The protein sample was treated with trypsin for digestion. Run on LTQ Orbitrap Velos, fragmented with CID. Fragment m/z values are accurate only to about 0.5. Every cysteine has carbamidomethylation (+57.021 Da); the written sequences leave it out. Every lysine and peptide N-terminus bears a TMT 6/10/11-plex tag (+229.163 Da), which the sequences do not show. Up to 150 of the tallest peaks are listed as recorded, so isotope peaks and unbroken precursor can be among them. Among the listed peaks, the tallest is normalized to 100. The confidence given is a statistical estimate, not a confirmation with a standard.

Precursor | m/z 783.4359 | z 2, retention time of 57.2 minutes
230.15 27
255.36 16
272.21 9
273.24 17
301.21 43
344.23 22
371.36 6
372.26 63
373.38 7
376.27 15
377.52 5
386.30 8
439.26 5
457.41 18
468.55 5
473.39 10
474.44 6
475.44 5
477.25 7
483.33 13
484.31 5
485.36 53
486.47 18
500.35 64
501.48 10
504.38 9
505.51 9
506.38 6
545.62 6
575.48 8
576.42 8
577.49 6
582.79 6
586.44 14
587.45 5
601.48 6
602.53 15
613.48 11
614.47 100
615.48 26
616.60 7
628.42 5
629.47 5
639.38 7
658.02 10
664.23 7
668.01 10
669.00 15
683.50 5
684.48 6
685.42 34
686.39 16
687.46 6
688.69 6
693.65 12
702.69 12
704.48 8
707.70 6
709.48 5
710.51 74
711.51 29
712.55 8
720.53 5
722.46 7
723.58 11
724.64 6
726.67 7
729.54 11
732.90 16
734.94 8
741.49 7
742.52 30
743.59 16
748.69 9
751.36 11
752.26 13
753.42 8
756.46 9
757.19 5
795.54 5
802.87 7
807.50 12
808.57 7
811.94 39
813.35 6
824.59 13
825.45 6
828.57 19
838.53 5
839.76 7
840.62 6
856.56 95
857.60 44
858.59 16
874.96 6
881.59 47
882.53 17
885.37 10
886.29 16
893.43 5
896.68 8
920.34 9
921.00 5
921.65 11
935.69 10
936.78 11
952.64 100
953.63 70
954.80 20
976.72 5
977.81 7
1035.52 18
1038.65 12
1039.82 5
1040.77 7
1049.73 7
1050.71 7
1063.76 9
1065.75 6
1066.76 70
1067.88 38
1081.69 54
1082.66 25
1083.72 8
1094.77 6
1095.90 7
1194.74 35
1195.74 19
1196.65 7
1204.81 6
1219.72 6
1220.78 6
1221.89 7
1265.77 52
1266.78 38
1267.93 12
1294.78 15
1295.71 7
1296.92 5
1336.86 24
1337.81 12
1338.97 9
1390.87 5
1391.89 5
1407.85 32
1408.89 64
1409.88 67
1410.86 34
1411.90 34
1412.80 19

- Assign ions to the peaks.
    272.21 y2 +PR
  500.35 y4 +PM
  613.48 y5 +L
  710.51 y6 +P
  824.59 y7 +N
  881.59 y8 +G
  952.64 y9 +A
  1081.69 y10 +E
  1194.74 y11 +L
  1265.77 y12 +A
  301.21 b1 +A
  372.26 b2 +A
  485.36 b3 +L
  614.47 b4 +E
  685.42 b5 +A
  742.52 b6 +G
  856.56 b7 +N
  1066.76 b9 +PL
  1294.78 b11 +PM
  1391.89 b12 +P
  386.30 y3-NH3
  483.33 y4-NH3
  807.50 y7-NH3
  838.53 b7-H2O
  1049.73 b9-NH3
  273.24 a1
  457.41 a3
  586.44 a4
  828.57 a7
  373.38 b2 13C
  484.31 y4-NH3 13C
  486.47 b3 13C
  501.48 y4 13C
  615.48 b4 13C
  686.39 b5 13C
  711.51 y6 13C
  743.59 b6 13C
  808.57 y7-NH3 13C
  825.45 y7 13C
  857.60 b7 13C
  882.53 y8 13C
  1067.88 b9 13C
  1082.66 y10 13C
  1195.74 y11 13C
  1266.78 y12 13C
  1295.71 b11 13C

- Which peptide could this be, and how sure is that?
  AALEAGNPLPMPR
Confidence: 99%
Alternative assignments: none found

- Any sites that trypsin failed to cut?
  None were missed.

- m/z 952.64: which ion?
  The ion y9 gives the peak at m/z 952.64; it corresponds to the last 9 residues (AGNPLPMPR), charge 1+.

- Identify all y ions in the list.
  y2, y4, y5, y6, y7, y8, y9, y10, y11 and y12.